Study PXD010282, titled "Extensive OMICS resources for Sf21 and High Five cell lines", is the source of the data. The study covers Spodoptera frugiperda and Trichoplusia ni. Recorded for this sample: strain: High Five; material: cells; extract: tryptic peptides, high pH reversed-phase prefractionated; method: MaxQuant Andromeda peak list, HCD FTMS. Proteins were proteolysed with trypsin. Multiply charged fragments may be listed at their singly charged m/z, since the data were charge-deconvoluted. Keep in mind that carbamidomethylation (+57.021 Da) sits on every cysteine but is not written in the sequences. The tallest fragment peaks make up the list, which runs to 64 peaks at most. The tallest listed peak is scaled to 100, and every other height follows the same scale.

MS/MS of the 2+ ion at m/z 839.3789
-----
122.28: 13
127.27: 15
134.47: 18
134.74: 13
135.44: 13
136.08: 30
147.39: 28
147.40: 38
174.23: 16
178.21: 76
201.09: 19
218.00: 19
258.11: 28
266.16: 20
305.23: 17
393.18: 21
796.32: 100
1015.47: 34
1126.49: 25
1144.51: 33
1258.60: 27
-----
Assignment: AEGYLENDYTTHHK
Estimated confidence: 0.90
Close rivals: nothing close
Chemical formula: C73H104N20O26
Precursor mass error: +0.1 ppm
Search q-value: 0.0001
Residues the ladder does not order: A1-E2, Y4-L5, N7-K14
Identified fragments: y8 at 1015.47; y9 at 1144.51; b2 at 201.09; b3 at 258.11; y2-H2O at 266.16; y9-H2O at 1126.49; Imm-Y at 136.08